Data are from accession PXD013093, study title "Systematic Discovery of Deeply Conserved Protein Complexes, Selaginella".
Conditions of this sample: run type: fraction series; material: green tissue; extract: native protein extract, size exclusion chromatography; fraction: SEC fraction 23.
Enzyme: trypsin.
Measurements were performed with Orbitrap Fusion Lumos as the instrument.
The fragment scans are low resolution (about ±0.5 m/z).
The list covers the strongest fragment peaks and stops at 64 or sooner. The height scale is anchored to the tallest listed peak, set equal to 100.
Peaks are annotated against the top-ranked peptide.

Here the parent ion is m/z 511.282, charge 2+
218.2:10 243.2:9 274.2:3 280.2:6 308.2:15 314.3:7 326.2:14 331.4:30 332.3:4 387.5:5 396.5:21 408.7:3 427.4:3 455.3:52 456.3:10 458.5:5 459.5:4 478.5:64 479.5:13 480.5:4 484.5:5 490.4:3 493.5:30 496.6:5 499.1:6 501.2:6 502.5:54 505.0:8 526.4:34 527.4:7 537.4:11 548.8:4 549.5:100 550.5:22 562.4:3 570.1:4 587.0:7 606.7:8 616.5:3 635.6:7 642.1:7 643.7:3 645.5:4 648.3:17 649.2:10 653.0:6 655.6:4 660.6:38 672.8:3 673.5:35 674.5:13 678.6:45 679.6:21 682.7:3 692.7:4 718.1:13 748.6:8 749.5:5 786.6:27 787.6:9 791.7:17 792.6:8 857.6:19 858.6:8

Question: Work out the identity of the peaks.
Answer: 218.2: y2 | 331.4: y3 | 478.5: y4 | 549.5: y5 | 678.6: y6 | 791.7: y7 | 396.5: y7(2+) | 314.3: y3-17 | 326.2: b3-18 | 455.3: b4-18 | 526.4: b5-18 | 673.5: b6-18 | 786.6: b7-18 | 857.6: b8-18 | 502.5: parent-18(2+) | 456.3: b4-18+i | 479.5: y4+i | 527.4: b5-18+i | 550.5: y5+i | 674.5: b6-18+i | 679.6: y6+i | 787.6: b7-18+i | 792.6: y7+i | 858.6: b8-18+i

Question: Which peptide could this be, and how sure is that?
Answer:
- ETLEAFLAK	99%